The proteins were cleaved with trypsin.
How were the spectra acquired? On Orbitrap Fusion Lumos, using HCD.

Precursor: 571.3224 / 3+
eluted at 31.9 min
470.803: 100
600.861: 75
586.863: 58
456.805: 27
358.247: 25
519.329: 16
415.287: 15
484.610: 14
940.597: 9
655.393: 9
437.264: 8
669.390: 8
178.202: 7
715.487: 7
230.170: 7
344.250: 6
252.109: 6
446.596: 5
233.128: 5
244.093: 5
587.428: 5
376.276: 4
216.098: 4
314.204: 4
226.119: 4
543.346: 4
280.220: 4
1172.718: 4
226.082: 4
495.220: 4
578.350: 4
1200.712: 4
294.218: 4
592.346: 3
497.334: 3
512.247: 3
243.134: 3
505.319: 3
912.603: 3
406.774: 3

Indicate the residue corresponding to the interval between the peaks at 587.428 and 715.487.
Gap 128.059: glutamine (Q), residue mass 128.059.

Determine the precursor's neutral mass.
1710.945 Da, calculated as (m/z − 1.00728) × 3.

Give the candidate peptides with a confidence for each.
* [+229.1629]-K[+229.1629]QPQPYHNEL - 0.99

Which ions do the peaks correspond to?
ion	m/z
b4++	470.803
b6++	600.861
b2++	358.247
b5++	519.329
b4	940.597
b7++	669.390
b2	715.487
intact tag	230.170
HN internal	252.109
NE internal	244.093
b1	587.428
NE-CO internal	216.098
QP internal	226.119
a6	1172.718
NE-H2O internal	226.082
y4-NH3	495.220
b6	1200.712
b1++	294.218
b6-NH3++	592.346
y4	512.247
y2-H2O	243.134
a4	912.603
b3++	406.774